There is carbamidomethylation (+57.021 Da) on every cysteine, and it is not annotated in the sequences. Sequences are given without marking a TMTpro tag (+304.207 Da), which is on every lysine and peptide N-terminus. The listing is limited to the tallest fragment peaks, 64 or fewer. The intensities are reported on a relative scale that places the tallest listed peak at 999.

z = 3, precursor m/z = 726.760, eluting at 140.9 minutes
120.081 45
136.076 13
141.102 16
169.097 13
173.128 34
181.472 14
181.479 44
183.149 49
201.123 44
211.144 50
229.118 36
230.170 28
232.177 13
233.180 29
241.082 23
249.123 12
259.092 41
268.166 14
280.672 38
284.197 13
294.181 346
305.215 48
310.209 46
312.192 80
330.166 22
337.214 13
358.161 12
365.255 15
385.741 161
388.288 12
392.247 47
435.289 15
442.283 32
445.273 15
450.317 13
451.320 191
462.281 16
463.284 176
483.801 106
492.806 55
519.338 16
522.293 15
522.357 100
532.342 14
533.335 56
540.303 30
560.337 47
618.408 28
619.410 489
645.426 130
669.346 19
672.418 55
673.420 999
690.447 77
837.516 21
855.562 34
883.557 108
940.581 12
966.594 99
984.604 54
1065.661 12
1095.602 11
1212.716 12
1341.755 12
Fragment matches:
* 451.320 = y1 +K
* 522.357 = y2 +A
* 619.410 = y3 +P
* 310.209 = y3²⁺
* 690.447 = y4 +A
* 837.516 = y5 +F
* 1095.602 = y7 +EE
* 392.247 = b1 +S
* 463.284 = b2 +A
* 560.337 = b3 +P
* 673.420 = b4 +L
* 883.557 = b6 +PL
* 984.604 = b7 +T
* 1212.716 = b9 +VE
* 1341.755 = b10 +E
* 337.214 = y4-NH3²⁺
* 445.273 = b2-H2O
* 966.594 = b7-H2O
* 1065.661 = b8-H2O
* 435.289 = a2
* 532.342 = a3
* 645.426 = a4
* 855.562 = a6
* 141.102 = int(AP-CO)
* 169.097 = int(AP)
* 173.128 = int(TV-CO)
* 183.149 = int(PL-CO)
* 201.123 = int(TV)
* 211.144 = int(PL)
* 229.118 = int(VE)
* 241.082 = int(EE-H2O)
* 259.092 = int(EE)
* 294.181 = int(PLT-H2O)
* 312.192 = int(PLT)
* 330.166 = int(TVE)
* 358.161 = int(VEE)
* 540.303 = int(PLTVE)
* 669.346 = int(PLTVEE)
* 120.081 = F immonium
* 305.215 = whole tag
Putative IDs:
#1 SAPLPLTVEEFAPAK, 0.99
Intensity explained: 82% | Bonds covered: 13 of 14 | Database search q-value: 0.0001 | Source protein: Apoptotic chromatin condensation inducer in the nucleus (Acin1, Q9JIX8) | Position in protein: 526-540 | Organism: Mus musculus | Residues whose order the peaks leave open: P5-L6

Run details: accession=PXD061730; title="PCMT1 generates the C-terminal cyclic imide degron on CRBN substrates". Species in the dataset: Homo sapiens and Mus musculus. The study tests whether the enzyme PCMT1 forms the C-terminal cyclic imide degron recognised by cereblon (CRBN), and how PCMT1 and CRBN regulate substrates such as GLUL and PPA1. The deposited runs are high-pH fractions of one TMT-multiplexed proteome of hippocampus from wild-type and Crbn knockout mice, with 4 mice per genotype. Sample conditions: run type: fraction series; material: hippocampus; tmt channels: wild type and Crbn knockout mice (4 each); fraction: 14. enzyme=trypsin. MS instrument: Orbitrap Eclipse | fragmentation: HCD.